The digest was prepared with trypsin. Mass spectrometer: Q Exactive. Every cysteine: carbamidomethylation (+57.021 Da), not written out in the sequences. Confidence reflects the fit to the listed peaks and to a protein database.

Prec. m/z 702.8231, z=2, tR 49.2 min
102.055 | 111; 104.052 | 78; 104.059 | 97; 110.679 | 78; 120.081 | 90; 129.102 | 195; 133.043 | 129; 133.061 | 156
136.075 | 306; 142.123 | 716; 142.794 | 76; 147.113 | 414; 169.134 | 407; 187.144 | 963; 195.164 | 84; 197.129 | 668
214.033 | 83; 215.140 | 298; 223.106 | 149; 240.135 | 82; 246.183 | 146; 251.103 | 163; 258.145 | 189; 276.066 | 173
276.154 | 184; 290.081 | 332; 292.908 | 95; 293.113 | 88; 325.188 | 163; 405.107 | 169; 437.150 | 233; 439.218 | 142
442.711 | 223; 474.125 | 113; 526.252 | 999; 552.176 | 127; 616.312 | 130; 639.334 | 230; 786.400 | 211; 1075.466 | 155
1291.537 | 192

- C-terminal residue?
  The residue is lysine (K).

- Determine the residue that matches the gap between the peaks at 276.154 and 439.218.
  The gap amounts to 163.064; the matching residue is tyrosine (Y) at residue mass 163.063.

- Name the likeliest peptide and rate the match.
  {"ITDCEFLSYEK": 0.99}

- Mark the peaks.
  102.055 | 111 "immonium E"; 104.052 | 78 "?"; 104.059 | 97 "?"; 110.679 | 78 "?"; 120.081 | 90 "immonium F"; 129.102 | 195 "y1-H2O"; 133.043 | 129 "immonium C(cam)"; 133.061 | 156 "?"
136.075 | 306 "immonium Y"; 142.123 | 716 "?"; 142.794 | 76 "?"; 147.113 | 414 "y1"; 169.134 | 407 "?"; 187.144 | 963 "a2"; 195.164 | 84 "?"; 197.129 | 668 "b2-H2O"
214.033 | 83 "?"; 215.140 | 298 "b2"; 223.106 | 149 "int(SY-CO)"; 240.135 | 82 "?"; 246.183 | 146 "?"; 251.103 | 163 "int(SY)"; 258.145 | 189 "y2-H2O"; 276.066 | 173 "int(DC)"
276.154 | 184 "y2"; 290.081 | 332 "int(CE)"; 292.908 | 95 "?"; 293.113 | 88 "int(YE)"; 325.188 | 163 "?"; 405.107 | 169 "int(DCE)"; 437.150 | 233 "int(CEF)"; 439.218 | 142 "y3"
442.711 | 223 "?"; 474.125 | 113 "?"; 526.252 | 999 "y4"; 552.176 | 127 "int(DCEF)"; 616.312 | 130 "?"; 639.334 | 230 "y5"; 786.400 | 211 "y6"; 1075.466 | 155 "y8"
1291.537 | 192 "y10"

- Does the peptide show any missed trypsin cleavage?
  None were missed.

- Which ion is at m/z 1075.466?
  m/z 1075.466 is y8: the last 8 residues (CEFLSYEK), charge 1+.